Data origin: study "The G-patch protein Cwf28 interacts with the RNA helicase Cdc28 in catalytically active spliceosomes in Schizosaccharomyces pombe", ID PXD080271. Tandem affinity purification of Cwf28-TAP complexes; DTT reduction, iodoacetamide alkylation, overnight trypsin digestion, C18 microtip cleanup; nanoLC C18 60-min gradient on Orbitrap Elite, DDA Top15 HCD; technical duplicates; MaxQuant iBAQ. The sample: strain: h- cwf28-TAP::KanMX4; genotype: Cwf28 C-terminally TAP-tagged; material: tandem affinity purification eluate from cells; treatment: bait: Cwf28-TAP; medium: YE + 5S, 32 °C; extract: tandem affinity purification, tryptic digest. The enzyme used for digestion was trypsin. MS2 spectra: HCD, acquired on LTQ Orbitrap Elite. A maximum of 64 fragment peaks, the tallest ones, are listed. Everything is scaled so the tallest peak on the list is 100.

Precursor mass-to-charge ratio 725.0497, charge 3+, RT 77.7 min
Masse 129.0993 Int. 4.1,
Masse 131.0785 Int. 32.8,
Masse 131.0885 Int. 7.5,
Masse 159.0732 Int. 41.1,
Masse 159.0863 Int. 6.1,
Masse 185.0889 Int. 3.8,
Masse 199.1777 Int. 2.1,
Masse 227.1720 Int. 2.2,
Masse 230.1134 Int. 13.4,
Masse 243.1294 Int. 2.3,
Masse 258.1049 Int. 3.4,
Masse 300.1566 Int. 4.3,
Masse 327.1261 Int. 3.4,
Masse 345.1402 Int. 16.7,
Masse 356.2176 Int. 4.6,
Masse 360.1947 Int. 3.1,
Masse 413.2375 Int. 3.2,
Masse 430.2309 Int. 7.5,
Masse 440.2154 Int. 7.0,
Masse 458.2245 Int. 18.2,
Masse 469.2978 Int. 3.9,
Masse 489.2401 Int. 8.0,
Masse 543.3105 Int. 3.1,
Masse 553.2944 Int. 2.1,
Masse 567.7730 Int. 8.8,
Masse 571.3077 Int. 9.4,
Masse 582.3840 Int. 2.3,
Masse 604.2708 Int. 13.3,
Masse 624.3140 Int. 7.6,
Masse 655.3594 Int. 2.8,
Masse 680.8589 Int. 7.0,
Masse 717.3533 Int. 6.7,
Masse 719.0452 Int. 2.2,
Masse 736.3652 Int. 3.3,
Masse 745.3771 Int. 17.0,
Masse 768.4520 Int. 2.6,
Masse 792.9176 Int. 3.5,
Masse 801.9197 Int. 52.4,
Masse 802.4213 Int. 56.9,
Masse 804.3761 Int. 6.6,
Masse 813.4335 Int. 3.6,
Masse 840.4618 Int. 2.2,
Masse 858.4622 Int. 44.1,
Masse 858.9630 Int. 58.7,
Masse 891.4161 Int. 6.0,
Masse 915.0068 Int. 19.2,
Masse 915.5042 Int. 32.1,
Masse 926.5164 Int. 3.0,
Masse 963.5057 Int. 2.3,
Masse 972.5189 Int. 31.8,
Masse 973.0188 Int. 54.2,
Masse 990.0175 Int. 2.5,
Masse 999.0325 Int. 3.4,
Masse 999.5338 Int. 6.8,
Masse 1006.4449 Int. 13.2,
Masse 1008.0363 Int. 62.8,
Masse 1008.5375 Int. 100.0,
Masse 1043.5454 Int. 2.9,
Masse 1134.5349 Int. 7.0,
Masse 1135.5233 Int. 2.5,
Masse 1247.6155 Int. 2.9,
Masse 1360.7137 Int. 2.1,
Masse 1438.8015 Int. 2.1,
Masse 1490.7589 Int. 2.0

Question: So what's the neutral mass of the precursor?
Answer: First m/z − 1.00728, then × 3: 2172.127 Da.

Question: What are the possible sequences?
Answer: SAADLIIELLKDSSLDEQGR
Confidence in the match: 0.99

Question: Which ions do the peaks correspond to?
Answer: y3 = 360.1947, y4 = 489.2401, y5 = 604.2708, y6 = 717.3533, y7 = 804.3761, y8 = 891.4161, y9 = 1006.4449, y10 = 1134.5349, y10^2 = 567.7730, y11 = 1247.6155, y11^2 = 624.3140, y12 = 1360.7137, y12^2 = 680.8589, y13^2 = 745.3771, y14^2 = 801.9197, y15^2 = 858.4622, y16^2 = 915.0068, y17^2 = 972.5189, y18^2 = 1008.0363, y19^2 = 1043.5454, b3 = 230.1134, b4 = 345.1402, b5 = 458.2245, b6 = 571.3077, b8 = 813.4335, b9 = 926.5164, y13-H2O^2 = 736.3652, y14-H2O^2 = 792.9176, y17-H2O^2 = 963.5057, y18-H2O^2 = 999.0325, y18-NH3^2 = 999.5338, b4-H2O = 327.1261, b5-H2O = 440.2154, b6-H2O = 553.2944, a5 = 430.2309, a6 = 543.3105, p-H2O^3 = 719.0452, int(ADL) = 300.1566, int(IIE) = 356.2176, int(ADLI) = 413.2375, y14^2+i = 802.4213, y15^2+i = 858.9630, y16^2+i = 915.5042, y17^2+i = 973.0188, y18^2+i = 1008.5375

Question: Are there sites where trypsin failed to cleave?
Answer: Cleavage did not occur after K11; the total is 1.